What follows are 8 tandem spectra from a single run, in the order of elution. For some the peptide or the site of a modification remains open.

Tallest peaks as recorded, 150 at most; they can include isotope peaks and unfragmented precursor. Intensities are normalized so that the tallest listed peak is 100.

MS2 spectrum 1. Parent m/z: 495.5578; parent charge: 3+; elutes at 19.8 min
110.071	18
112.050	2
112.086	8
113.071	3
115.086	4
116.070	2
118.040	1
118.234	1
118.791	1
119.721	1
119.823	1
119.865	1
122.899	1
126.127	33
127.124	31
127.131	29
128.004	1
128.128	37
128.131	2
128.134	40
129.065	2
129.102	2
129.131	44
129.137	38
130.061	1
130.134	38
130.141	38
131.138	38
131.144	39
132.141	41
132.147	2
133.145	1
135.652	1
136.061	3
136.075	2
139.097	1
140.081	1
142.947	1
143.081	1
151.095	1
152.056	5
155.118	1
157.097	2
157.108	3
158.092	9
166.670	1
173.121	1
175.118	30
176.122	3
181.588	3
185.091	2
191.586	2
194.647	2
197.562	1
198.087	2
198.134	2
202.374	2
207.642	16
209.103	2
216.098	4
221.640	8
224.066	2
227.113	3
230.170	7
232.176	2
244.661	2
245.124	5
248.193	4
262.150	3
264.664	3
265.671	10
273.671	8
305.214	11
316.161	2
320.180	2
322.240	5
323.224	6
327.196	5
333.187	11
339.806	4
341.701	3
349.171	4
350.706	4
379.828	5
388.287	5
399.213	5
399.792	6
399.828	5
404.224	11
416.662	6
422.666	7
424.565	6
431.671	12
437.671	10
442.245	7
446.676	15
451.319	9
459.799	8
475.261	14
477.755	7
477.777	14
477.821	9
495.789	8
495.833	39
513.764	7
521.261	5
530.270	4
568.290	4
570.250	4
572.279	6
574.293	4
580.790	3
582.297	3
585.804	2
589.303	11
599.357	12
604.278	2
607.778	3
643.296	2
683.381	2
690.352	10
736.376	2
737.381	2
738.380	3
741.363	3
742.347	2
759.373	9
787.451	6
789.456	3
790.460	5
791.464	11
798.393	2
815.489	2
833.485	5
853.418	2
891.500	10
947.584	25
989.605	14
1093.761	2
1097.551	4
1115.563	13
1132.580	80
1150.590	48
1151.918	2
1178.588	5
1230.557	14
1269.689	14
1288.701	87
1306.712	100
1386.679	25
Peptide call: [+304.2071]-S[+79.9663]RS[+79.9663]TNAAASR - 90%
Labelled peaks:
ion	m/z
immonium R-NH3	112.086
tag reporter	126.127
tag reporter	127.124
tag reporter	127.131
tag reporter	128.128
tag reporter	128.131
tag reporter	128.134
tag reporter	129.131
tag reporter	129.137
tag reporter	130.134
tag reporter	130.141
tag reporter	131.138
tag reporter	131.144
tag reporter	132.141
tag reporter	132.147
tag reporter	133.145
y1-H2O	157.108
y1-NH3	158.092
y1	175.118
y1 M+1	176.122
y2-NH3	245.124
y2	262.150
b2-H3PO4++	265.671
whole tag	305.214
y3-NH3	316.161
y3	333.187
b3-H3PO4++	349.171
y4	404.224
y5	475.261
y6-NH3	572.279
y6	589.303
y7	690.352
y8-H3PO4	759.373

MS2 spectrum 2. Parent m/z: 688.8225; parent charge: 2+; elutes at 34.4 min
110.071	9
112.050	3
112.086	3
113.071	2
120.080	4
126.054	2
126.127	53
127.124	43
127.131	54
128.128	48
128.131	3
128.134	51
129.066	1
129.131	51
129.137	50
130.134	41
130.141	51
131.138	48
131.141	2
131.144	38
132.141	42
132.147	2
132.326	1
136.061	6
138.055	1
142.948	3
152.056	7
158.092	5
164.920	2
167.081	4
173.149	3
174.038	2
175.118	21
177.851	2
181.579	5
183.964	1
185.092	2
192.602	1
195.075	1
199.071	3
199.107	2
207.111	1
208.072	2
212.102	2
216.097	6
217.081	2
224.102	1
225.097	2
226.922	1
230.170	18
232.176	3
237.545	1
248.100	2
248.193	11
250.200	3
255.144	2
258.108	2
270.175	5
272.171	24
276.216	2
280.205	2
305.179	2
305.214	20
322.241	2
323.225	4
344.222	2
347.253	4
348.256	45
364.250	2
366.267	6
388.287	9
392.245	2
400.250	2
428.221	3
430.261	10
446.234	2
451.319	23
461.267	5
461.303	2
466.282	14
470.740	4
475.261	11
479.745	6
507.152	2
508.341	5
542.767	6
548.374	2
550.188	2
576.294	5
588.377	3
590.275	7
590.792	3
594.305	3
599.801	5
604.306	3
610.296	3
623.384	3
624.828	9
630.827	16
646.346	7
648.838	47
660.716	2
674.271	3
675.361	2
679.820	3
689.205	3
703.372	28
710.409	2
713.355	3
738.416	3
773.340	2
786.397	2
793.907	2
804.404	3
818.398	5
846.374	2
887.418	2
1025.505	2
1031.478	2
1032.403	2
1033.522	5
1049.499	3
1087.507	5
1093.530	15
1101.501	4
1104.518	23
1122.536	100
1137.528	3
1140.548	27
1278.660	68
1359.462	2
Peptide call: [+304.2071]-SS[+79.9663]DVEQTAR - 85%
Labelled peaks:
ion	m/z
immonium R-NH3	112.086
tag reporter	126.127
tag reporter	127.124
tag reporter	127.131
tag reporter	128.128
tag reporter	128.131
tag reporter	128.134
tag reporter	129.131
tag reporter	129.137
tag reporter	130.134
tag reporter	130.141
tag reporter	131.138
tag reporter	131.141
tag reporter	131.144
tag reporter	132.141
tag reporter	132.147
y1-NH3	158.092
y1	175.118
whole tag	305.214
a1	364.250
b1	392.245
b2-H3PO4	461.267
y4	475.261
b3-H3PO4	576.294
y5	604.306
b3	674.271
b4-H3PO4	675.361
precursor-H2O++	679.820
y6	703.372
b4	773.340
b5-H3PO4	804.404
y7	818.398
y8-H3PO4	887.418

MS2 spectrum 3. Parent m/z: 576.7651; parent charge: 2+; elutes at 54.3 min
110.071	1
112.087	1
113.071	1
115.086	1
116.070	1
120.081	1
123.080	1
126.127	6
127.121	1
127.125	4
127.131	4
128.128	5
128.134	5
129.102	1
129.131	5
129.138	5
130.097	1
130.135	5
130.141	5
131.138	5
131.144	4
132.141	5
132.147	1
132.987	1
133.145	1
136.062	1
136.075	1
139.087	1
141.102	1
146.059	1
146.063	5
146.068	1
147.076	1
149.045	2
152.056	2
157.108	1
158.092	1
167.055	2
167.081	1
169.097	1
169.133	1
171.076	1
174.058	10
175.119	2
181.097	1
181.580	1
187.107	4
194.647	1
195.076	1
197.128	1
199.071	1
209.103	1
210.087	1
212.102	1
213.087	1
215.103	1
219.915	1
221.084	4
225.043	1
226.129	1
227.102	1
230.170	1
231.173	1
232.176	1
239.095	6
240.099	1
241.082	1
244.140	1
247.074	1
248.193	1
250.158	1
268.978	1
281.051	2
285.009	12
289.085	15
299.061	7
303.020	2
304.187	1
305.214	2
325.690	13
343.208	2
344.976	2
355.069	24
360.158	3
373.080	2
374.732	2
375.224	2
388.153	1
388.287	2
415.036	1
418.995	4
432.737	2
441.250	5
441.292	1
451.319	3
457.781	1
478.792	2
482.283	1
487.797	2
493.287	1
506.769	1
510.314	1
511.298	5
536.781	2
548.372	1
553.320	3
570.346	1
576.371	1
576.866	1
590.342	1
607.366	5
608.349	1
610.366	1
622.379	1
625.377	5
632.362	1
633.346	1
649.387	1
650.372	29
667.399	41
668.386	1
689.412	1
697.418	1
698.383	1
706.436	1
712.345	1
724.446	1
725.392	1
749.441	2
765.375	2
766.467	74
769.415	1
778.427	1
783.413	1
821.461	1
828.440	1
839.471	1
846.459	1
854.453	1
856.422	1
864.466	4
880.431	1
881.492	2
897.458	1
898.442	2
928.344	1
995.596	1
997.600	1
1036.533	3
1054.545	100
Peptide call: [+42.0106]-MDVPARVS[+79.9663]R - 99%
Labelled peaks:
ion	m/z
immonium R-NH3	112.087
tag reporter	126.127
tag reporter	127.121
tag reporter	127.125
tag reporter	127.131
tag reporter	128.128
tag reporter	128.134
tag reporter	129.131
tag reporter	129.138
tag reporter	130.135
tag reporter	130.141
tag reporter	131.138
tag reporter	131.144
tag reporter	132.141
tag reporter	132.147
tag reporter	133.145
a1	146.063
y1-H2O	157.108
y1-NH3	158.092
b1	174.058
y1	175.119
y2-H3PO4	244.140
y4-H3PO4++	250.158
b2	289.085
y3-H3PO4	343.208
a3	360.158
b3	388.153
y8-H3PO4++	441.250
y5-H3PO4	570.346
y6-H3PO4	667.399
b6	712.345
y6	765.375
y7-H3PO4	766.467
b8-H3PO4	880.431
y8-H3PO4	881.492

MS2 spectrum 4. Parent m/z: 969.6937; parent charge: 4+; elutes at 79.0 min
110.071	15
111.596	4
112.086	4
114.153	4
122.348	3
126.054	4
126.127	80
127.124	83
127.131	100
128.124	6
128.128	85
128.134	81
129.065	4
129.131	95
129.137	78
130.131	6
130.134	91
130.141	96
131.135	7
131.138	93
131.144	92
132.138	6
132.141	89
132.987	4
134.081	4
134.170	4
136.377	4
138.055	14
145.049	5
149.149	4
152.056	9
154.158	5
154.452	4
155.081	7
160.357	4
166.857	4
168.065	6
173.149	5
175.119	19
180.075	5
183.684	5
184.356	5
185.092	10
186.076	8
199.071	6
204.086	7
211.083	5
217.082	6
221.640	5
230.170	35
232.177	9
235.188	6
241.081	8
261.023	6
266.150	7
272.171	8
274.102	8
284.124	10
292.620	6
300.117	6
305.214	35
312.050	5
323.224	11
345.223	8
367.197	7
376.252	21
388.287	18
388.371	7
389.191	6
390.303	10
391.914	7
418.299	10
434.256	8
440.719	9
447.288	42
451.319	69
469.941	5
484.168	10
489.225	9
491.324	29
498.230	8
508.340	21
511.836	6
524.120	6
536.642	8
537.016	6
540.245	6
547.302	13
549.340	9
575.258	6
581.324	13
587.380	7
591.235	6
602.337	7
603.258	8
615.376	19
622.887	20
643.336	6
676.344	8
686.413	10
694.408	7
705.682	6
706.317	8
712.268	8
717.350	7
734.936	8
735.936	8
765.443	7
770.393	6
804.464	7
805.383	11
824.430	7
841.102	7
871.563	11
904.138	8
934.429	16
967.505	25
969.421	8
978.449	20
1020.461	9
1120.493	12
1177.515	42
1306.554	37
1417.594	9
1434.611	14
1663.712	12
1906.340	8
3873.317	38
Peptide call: [+304.2071]-LMK[+304.2071]PPS[+79.9663]PEHQS[+79.9663]PDTQQEGGEEEEAMVAR - 98%
Labelled peaks:
ion	m/z
immonium H	110.071
immonium R-NH3	112.086
tag reporter	126.127
tag reporter	127.124
tag reporter	127.131
tag reporter	128.124
tag reporter	128.128
tag reporter	128.134
tag reporter	129.131
tag reporter	129.137
tag reporter	130.131
tag reporter	130.134
tag reporter	130.141
tag reporter	131.135
tag reporter	131.138
tag reporter	131.144
tag reporter	132.138
tag reporter	132.141
y1	175.119
whole tag	305.214
y3	345.223
a1	390.303
b1	418.299
b3++	491.324
y5	547.302
b2	549.340
b6-H3PO4++	622.887
y6	676.344
b8-H3PO4++	735.936
b9-H3PO4++	804.464
y7	805.383
y8	934.429
y10	1120.493
y11	1177.515
y12	1306.554
y13-NH3	1417.594
y13	1434.611
y15	1663.712

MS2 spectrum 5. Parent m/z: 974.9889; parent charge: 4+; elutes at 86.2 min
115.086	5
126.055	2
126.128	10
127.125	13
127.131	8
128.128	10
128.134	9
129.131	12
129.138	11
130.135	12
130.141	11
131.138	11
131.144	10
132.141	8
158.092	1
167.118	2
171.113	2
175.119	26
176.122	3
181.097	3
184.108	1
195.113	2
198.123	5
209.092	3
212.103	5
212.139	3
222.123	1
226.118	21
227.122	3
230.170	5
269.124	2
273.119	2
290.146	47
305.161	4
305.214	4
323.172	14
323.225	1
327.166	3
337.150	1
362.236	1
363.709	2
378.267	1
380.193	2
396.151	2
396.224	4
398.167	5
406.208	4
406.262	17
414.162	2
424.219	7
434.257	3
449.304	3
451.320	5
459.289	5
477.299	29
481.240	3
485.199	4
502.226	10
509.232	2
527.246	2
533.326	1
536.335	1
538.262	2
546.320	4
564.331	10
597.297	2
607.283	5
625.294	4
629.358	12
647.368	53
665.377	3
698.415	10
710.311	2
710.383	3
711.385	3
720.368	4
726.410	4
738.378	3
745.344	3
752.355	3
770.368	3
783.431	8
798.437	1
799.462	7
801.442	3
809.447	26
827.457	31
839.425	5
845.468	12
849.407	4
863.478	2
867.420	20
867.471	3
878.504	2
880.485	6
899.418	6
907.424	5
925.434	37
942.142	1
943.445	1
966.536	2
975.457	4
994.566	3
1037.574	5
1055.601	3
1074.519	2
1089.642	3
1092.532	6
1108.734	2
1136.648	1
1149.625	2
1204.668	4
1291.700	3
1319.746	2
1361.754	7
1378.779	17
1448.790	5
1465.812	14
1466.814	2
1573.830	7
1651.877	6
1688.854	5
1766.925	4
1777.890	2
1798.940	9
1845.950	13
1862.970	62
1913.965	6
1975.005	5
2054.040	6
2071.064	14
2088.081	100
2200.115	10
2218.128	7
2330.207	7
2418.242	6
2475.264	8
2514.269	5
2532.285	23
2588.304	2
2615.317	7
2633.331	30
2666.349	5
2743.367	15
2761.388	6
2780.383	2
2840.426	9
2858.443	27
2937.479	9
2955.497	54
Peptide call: [+304.2071]-TAST[+79.9663]PTPPQTGGSLEPQPNGESPQVAVIIRPDDR - 85%
Labelled peaks:
ion	m/z
tag reporter	126.128
tag reporter	127.125
tag reporter	127.131
tag reporter	128.128
tag reporter	128.134
tag reporter	129.131
tag reporter	129.138
tag reporter	130.135
tag reporter	130.141
tag reporter	131.138
tag reporter	131.144
tag reporter	132.141
y1-NH3	158.092
internal PP-CO	167.118
internal VA	171.113
y1	175.119
y1 M+1	176.122
internal PN-CO	184.108
internal PP	195.113
internal PQ-CO	198.123
internal PN	212.103
internal PQ	226.118
internal PQ M+1	227.122
internal PNG	269.124
y2-NH3	273.119
y2	290.146
whole tag	305.214
internal PPQ	323.172
internal PQT	327.166
a1	378.267
internal PQVA	396.224
internal PNGE	398.167
b1	406.262
internal TPPQ	424.219
a2	449.304
b2-H2O	459.289
b2	477.299
internal PPQTG	481.240
y4-NH3	485.199
y4	502.226
a3	536.335
internal PPQTGG	538.262
b3-H2O	546.320
b3	564.331
b4-H3PO4	647.368
b4	745.344
b6-H3PO4	845.468
y7-NH3	867.471
b6-H2O	925.434
b6	943.445
y8-NH3	966.536
y9-NH3	1037.574
y10-NH3	1136.648
y12-NH3	1361.754
y12	1378.779
y13-NH3	1448.790
y13	1465.812
y13 M+1	1466.814
y15	1651.877
y17-NH3	1845.950
y17	1862.970
y19-NH3	2071.064
y19	2088.081
y20-NH3	2200.115
y21	2330.207
y24-NH3	2514.269
y25-NH3	2615.317
y26-NH3	2743.367
y27-NH3	2840.426
y28-NH3	2937.479

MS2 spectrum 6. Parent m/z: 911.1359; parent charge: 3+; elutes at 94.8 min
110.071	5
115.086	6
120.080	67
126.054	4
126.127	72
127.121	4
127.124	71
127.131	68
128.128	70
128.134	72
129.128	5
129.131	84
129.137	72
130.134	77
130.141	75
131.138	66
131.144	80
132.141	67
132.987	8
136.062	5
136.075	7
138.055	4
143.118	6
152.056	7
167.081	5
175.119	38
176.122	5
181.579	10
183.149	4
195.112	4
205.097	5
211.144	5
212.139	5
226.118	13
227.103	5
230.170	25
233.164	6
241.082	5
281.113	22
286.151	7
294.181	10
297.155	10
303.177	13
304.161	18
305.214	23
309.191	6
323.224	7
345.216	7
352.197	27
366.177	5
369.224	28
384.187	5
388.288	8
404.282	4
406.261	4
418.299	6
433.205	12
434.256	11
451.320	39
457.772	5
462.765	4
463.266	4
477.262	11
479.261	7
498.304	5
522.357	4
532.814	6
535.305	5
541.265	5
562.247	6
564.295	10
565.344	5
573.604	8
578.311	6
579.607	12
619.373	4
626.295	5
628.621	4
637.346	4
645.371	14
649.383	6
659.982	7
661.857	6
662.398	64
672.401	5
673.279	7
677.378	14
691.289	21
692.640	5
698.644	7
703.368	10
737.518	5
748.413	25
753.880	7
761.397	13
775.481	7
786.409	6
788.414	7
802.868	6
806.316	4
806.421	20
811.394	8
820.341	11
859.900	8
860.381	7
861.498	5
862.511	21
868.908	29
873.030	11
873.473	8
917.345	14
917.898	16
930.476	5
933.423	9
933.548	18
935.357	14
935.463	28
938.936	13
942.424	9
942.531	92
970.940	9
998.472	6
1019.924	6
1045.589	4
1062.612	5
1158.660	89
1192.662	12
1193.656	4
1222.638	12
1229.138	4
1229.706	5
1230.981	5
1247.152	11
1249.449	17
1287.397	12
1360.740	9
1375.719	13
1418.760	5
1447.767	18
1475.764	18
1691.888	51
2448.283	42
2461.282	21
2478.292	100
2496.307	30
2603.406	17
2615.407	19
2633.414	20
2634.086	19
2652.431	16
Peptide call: [+304.2071]-VERPSS[+79.9663]PFSMAPQASLPPVPPR - 90%; or [+304.2071]-VERPS[+79.9663]SPFSMAPQASLPPVPPR - 10%
The peaks do not settle the modification site.
Labelled peaks (first sequence):
ion	m/z
immonium F	120.080
tag reporter	126.127
tag reporter	127.121
tag reporter	127.124
tag reporter	127.131
tag reporter	128.128
tag reporter	128.134
tag reporter	129.128
tag reporter	129.131
tag reporter	129.137
tag reporter	130.134
tag reporter	130.141
tag reporter	131.138
tag reporter	131.144
tag reporter	132.141
y1	175.119
y1 M+1	176.122
internal PPV	294.181
internal APQ	297.155
whole tag	305.214
b3++	345.216
y3-NH3	352.197
y3	369.224
internal PQAS	384.187
b1	404.282
y5	565.344
b9-H3PO4++	637.346
y6-NH3	645.371
y6	662.398
b3-NH3	672.401
y7	775.481
y8	862.511
y9	933.548
b6-H3PO4	942.531
y11	1158.660
y12	1229.706
y13	1360.740
y14	1447.767
b11-H3PO4	1475.764
y16	1691.888

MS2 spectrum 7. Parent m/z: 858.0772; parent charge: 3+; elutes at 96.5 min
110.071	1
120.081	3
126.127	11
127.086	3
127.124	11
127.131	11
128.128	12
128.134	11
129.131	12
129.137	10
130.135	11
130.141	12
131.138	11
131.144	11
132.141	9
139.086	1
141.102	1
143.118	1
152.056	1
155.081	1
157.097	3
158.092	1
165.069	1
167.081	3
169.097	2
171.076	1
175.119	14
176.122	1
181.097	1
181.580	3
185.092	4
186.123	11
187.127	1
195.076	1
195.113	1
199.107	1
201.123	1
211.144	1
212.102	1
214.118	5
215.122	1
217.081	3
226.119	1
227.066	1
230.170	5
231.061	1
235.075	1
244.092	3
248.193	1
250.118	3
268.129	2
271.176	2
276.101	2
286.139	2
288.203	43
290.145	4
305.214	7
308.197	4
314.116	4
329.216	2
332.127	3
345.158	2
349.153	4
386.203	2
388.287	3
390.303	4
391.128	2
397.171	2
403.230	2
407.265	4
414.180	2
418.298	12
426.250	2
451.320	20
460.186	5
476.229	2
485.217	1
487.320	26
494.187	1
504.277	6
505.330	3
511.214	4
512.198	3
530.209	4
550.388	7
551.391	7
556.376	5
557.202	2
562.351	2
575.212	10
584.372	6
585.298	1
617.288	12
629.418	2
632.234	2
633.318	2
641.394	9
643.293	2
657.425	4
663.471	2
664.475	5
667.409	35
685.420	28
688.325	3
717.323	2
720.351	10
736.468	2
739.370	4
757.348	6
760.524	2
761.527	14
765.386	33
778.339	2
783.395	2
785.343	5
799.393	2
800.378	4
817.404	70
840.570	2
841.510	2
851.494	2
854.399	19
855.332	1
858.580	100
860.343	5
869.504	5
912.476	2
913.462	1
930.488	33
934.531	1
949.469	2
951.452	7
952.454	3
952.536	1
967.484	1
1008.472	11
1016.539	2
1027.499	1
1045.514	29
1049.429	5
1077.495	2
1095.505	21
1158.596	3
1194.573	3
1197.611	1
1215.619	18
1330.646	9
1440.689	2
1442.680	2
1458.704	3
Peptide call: [+304.2071]-LS[+79.9663]PTPSM[+15.9949]QDGLDLPSETDLR - 80%; or [+304.2071]-LSPT[+79.9663]PSM[+15.9949]QDGLDLPSETDLR - 15%
The peaks do not settle the modification site.
Labelled peaks (first sequence):
ion	m/z
tag reporter	126.127
tag reporter	127.124
tag reporter	127.131
tag reporter	128.128
tag reporter	128.134
tag reporter	129.131
tag reporter	129.137
tag reporter	130.135
tag reporter	130.141
tag reporter	131.138
tag reporter	131.144
tag reporter	132.141
internal PS-CO	157.097
y1-NH3	158.092
internal PS-H2O	167.081
y1	175.119
y1 M+1	176.122
internal PT-H2O	181.097
internal PS	185.092
internal PT	199.107
internal LP	211.144
internal SE	217.081
internal SM[+15.9949]	235.075
internal QD	244.092
internal TPS-H2O	268.129
y2-NH3	271.176
internal M[+15.9949]Q	276.101
internal TPS	286.139
y2	288.203
whole tag	305.214
internal PSM[+15.9949]-H2O	314.116
internal PSM[+15.9949]	332.127
y3-NH3	386.203
a1	390.303
internal M[+15.9949]QD	391.128
y3	403.230
b1	418.298
internal PSM[+15.9949]Q	460.186
b2-H3PO4	487.320
y4	504.277
internal PSETD	530.209
internal PSM[+15.9949]QD	575.212
b3-H3PO4	584.372
b2	585.298
internal PSM[+15.9949]QDG	632.234
y5	633.318
internal PSETDL	643.293
b4-H3PO4	685.420
y6	720.351
b4-H2O	765.386
b4	783.395
y7-H2O	799.393
y7-NH3	800.378
y7	817.404
b6-H3PO4	869.504
y8-H2O	912.476
y8-NH3	913.462
y8	930.488
b6-H2O	949.469
b6	967.484
b7-H3PO4	1016.539
y9-H2O	1027.499
y9	1045.514
y10	1158.596
y11-H2O	1197.611
y11	1215.619
y12	1330.646
y13-H2O	1440.689
y13	1458.704

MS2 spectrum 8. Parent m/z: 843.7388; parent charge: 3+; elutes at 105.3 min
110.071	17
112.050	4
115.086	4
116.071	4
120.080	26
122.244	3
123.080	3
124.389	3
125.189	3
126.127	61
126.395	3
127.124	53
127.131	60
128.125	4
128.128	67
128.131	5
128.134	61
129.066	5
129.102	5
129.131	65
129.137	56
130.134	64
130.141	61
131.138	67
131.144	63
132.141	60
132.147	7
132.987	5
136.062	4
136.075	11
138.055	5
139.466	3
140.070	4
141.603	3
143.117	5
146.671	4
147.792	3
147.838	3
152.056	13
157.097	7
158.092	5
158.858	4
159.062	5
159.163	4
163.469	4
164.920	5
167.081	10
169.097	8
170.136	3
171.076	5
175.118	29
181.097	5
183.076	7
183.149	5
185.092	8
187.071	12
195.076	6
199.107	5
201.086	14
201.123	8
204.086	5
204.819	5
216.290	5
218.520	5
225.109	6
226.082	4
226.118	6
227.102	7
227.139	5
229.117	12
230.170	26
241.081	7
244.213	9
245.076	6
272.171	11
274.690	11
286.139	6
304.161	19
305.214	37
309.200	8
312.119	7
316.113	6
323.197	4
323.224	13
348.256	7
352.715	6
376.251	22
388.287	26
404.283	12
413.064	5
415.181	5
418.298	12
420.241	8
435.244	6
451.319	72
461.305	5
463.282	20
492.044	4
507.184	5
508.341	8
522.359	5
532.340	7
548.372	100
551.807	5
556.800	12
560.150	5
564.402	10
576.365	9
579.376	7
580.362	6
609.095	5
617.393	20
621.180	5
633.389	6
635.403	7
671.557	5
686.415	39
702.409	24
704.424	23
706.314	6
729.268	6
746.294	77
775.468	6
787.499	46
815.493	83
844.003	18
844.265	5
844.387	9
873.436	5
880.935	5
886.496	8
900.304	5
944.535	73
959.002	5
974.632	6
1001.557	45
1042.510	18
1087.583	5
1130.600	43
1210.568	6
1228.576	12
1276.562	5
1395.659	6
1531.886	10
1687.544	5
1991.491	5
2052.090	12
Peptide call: [+304.2071]-ASLGS[+79.9663]LEGEVEAEASS[+79.9663]PK[+304.2071] - 90%; or [+304.2071]-ASLGS[+79.9663]LEGEVEAEAS[+79.9663]SPK[+304.2071] - 10%
The peaks do not settle the modification site.
Labelled peaks (first sequence):
ion	m/z
tag reporter	126.127
tag reporter	127.124
tag reporter	127.131
tag reporter	128.125
tag reporter	128.128
tag reporter	128.131
tag reporter	128.134
tag reporter	129.131
tag reporter	129.137
tag reporter	130.134
tag reporter	130.141
tag reporter	131.138
tag reporter	131.144
tag reporter	132.141
tag reporter	132.147
internal EA-H2O	183.076
internal EG	187.071
internal EA	201.086
internal SL	201.123
internal EV	229.117
y2++	274.690
internal GEV	286.139
whole tag	305.214
y3-H3PO4++	309.200
internal EGE	316.113
a1	348.256
y4-H3PO4++	352.715
b1	376.251
internal EGEV	415.181
y1	451.319
b2	463.282
y2	548.372
b3	576.365
y3-H3PO4	617.393
b4	633.389
b5-H3PO4	702.409
y4-H3PO4	704.424
y5-H3PO4	775.468
b6-H3PO4	815.493
y5	873.436
b7-H3PO4	944.535
b8-H3PO4	1001.557
b7	1042.510
b9-H3PO4	1130.600
b9-H2O	1210.568
b9	1228.576

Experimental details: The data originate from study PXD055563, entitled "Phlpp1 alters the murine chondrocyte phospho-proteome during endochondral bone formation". The specimen is from Mus musculus. Conditions of this sample: material: chondrocytes; extract: phosphopeptide enriched (Fe-NTA); fraction: 12. Proteins were cut into peptides with trypsin. Instrument | Orbitrap Fusion Lumos.